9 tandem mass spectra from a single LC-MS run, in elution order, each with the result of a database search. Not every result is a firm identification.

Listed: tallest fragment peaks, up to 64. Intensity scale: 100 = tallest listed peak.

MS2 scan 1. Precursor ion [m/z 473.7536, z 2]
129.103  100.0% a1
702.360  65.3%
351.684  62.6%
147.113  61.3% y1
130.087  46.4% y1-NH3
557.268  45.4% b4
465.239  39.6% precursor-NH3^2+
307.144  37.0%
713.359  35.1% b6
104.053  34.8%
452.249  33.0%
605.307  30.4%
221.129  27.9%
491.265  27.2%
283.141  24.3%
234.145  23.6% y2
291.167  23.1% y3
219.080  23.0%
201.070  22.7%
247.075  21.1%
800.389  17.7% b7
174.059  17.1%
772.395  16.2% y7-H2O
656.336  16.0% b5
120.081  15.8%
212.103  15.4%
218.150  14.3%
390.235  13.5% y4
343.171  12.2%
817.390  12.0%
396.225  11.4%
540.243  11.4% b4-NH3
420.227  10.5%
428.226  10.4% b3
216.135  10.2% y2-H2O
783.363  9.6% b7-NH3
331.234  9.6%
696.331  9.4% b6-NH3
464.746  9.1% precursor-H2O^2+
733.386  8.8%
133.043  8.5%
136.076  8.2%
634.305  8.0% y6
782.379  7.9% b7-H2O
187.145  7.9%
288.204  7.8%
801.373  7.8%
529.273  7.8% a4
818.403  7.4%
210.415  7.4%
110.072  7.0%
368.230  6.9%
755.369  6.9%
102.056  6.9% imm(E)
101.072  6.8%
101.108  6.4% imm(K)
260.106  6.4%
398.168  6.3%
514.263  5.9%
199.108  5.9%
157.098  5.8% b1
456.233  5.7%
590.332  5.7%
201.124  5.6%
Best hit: [+43.0058]-LRDEVGSK
Est. probability: 0.90
Precursor neutral mass: 945.493 Da

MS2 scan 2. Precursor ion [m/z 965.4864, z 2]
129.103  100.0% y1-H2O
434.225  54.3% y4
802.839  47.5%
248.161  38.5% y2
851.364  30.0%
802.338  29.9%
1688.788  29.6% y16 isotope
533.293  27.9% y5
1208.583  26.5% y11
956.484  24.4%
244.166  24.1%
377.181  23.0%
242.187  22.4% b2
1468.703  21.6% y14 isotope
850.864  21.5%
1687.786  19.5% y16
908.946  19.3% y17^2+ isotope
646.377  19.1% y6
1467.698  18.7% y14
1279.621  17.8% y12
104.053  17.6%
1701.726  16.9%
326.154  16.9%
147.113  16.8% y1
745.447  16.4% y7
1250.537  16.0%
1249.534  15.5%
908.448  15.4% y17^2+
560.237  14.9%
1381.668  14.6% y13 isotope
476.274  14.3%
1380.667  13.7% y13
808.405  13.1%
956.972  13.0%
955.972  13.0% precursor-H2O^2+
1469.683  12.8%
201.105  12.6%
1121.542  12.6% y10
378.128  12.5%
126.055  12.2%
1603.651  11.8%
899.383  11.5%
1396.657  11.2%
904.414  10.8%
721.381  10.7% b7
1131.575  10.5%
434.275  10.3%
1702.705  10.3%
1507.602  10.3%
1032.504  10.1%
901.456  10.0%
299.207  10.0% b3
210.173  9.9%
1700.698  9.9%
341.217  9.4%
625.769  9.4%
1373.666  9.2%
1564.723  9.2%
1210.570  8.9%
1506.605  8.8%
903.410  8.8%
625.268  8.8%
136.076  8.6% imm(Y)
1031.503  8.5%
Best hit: LKGYSTASC[+57.0215]TDVLVGETK picked at isotope +1
Est. probability: 0.99
Precursor neutral mass: 1928.958 Da (M+1 peak)

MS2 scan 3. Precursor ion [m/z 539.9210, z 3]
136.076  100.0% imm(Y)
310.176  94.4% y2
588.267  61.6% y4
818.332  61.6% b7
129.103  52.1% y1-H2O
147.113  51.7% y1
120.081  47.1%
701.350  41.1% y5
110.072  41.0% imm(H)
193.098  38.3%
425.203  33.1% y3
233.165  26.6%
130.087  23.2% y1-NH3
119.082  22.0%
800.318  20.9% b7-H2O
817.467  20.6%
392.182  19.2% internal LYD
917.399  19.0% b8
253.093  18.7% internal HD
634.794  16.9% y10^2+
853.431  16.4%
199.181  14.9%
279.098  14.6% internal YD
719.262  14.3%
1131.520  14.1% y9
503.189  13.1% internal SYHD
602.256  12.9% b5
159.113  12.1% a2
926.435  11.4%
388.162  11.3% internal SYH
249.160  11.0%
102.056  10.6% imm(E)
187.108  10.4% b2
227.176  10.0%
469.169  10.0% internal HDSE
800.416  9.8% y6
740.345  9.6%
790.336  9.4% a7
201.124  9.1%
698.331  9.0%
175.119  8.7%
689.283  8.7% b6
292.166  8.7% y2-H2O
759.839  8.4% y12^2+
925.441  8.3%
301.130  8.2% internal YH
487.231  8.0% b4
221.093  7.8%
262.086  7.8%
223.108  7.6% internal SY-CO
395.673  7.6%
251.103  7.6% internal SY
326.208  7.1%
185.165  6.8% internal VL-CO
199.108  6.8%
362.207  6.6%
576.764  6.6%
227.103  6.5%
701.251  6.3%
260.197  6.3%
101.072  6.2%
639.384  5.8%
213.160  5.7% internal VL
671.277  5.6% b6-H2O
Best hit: VSYHDSEVLYDYK
Est. probability: 0.75
Precursor neutral mass: 1616.741 Da

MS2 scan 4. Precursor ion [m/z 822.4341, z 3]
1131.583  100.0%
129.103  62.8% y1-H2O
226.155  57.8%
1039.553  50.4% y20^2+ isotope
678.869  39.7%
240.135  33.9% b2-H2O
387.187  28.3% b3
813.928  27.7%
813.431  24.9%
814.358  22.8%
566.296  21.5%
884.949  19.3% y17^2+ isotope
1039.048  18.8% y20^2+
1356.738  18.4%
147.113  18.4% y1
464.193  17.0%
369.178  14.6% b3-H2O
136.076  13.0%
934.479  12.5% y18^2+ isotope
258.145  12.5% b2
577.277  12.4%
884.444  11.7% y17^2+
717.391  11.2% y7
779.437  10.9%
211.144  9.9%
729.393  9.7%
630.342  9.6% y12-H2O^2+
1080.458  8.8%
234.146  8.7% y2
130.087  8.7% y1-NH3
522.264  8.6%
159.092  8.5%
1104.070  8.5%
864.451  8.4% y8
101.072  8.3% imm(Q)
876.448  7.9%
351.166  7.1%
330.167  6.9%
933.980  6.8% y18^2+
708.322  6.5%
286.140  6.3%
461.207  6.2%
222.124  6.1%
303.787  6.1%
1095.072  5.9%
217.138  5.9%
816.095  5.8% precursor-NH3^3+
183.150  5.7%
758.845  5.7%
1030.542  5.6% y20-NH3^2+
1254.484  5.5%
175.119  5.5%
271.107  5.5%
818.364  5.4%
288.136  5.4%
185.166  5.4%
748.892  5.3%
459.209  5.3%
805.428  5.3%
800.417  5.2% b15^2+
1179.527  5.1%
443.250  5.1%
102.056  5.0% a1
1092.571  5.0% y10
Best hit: EKEPLVSSTNTGKDLFGAQNLSK picked at isotope +2
Est. probability: 0.90
Precursor neutral mass: 2464.280 Da (M+2 peak)

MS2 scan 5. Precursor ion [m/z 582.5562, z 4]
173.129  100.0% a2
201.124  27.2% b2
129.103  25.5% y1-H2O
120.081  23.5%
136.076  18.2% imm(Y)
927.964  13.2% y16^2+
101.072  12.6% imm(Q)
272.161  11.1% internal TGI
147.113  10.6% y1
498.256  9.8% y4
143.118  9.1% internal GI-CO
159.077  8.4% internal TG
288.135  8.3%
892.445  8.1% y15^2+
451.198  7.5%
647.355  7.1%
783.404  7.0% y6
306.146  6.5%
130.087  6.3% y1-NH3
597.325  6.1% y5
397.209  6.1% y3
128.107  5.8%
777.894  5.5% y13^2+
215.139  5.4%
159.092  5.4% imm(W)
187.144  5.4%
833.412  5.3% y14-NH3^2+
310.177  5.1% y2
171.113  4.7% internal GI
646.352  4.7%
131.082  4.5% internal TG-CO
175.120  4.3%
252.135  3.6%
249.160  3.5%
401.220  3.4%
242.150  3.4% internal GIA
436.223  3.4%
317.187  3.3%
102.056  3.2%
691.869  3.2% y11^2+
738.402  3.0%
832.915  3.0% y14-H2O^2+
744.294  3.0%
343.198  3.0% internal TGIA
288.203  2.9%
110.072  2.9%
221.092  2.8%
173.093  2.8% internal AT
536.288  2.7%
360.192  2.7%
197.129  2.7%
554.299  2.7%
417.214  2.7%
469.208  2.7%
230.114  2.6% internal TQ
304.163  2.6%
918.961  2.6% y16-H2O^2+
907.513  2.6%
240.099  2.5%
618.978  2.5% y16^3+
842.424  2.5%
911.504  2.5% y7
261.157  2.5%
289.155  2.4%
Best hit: TVTGIATQGDKDLDKWVTSYK picked at isotope +1
Est. probability: 0.99
Precursor neutral mass: 2326.196 Da (M+1 peak)

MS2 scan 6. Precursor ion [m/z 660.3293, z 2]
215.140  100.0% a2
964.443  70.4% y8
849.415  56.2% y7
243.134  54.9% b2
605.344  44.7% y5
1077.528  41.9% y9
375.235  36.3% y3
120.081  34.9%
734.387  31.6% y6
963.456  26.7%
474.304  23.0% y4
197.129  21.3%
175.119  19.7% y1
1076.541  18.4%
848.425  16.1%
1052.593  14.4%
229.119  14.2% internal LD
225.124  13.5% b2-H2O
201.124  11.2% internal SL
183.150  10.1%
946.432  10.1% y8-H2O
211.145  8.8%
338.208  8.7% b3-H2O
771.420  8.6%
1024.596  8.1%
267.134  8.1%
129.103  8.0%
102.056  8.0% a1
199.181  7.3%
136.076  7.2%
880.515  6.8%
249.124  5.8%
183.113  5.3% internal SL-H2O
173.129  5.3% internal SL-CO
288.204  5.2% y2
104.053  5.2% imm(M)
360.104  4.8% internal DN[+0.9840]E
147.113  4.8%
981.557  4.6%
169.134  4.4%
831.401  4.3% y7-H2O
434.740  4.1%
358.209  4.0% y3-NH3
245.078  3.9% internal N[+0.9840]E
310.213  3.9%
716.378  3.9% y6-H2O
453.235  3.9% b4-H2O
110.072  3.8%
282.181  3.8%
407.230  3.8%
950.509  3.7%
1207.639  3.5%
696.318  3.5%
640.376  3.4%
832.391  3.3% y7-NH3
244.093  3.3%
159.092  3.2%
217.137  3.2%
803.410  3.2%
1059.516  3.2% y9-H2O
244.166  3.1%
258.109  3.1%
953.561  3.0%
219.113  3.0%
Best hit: ELLDN[+0.9840]EMVSLR
Est. probability: 0.99
Precursor neutral mass: 1318.644 Da

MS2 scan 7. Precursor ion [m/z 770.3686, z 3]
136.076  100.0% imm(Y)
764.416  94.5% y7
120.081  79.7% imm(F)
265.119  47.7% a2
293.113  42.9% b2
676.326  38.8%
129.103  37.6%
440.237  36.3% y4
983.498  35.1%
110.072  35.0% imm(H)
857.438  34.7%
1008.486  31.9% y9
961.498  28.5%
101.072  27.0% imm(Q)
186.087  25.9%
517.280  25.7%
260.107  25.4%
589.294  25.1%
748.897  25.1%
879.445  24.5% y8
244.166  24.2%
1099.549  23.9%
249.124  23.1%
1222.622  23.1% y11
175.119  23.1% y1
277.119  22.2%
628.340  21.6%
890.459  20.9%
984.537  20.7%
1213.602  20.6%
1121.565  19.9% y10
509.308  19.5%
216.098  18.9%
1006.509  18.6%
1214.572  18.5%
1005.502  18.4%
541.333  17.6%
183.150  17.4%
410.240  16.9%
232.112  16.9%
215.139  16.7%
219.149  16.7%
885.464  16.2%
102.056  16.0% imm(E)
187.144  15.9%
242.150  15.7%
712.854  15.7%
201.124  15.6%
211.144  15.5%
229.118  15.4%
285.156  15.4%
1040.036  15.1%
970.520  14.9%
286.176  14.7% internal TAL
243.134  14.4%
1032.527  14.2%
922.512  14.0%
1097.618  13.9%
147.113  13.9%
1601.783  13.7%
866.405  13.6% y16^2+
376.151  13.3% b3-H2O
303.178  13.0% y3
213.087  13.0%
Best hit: YETALMSSGFTLEDPQVHAGR
Est. probability: 0.99
Precursor neutral mass: 2308.084 Da | Cleavage: one end was not made by the enzyme

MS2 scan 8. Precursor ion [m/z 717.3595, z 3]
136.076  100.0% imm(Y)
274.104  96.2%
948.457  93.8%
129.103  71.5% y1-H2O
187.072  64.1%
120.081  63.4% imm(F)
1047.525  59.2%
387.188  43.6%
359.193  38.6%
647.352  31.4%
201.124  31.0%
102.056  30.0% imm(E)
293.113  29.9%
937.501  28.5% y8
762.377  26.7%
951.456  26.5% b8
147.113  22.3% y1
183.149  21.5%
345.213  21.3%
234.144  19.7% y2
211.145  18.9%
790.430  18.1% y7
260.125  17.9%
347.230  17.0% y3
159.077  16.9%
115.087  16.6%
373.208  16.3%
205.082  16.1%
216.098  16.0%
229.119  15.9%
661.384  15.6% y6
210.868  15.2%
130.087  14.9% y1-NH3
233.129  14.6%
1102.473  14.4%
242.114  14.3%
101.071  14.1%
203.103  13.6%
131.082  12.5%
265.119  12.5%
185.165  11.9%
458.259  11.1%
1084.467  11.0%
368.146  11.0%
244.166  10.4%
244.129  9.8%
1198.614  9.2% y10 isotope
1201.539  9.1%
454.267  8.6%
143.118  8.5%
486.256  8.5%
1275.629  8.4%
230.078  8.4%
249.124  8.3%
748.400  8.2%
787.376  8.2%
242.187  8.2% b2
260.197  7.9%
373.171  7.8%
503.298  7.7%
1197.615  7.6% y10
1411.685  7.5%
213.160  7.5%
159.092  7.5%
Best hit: IKFGFDENPYFENTVISK picked at isotope +2
Est. probability: 0.85
Precursor neutral mass: 2149.057 Da (M+2 peak)

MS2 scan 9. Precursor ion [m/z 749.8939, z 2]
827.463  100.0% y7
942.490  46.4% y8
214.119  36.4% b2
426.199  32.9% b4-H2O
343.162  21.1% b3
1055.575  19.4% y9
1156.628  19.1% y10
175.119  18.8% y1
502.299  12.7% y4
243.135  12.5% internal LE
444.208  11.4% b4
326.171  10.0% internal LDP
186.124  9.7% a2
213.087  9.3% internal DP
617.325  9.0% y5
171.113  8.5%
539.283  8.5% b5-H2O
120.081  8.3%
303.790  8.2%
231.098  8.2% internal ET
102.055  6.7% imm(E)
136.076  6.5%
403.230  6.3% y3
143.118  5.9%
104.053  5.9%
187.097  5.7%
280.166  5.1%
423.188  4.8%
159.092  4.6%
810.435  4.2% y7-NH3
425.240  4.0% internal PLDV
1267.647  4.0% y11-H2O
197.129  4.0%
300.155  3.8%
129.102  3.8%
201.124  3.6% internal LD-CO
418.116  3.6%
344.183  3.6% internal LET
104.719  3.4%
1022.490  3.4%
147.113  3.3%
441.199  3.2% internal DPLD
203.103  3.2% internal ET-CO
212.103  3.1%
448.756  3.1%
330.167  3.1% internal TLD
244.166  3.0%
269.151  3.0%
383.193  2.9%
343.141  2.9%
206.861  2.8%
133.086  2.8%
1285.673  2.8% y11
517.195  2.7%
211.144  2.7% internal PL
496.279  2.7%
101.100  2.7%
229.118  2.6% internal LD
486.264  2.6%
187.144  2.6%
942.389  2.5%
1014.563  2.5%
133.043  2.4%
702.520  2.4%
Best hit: [+43.0058]-GLETLDPLDVLDR
Est. probability: 0.85
Precursor neutral mass: 1497.773 Da

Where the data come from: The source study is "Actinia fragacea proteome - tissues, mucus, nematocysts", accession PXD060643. The biological material was derived from Actinia fragacea. Sample details: extract: SDT buffer protein extract, trypsin digest. Digestion protease: trypsin. Spectra from Q Exactive HF, fragmentation method HCD.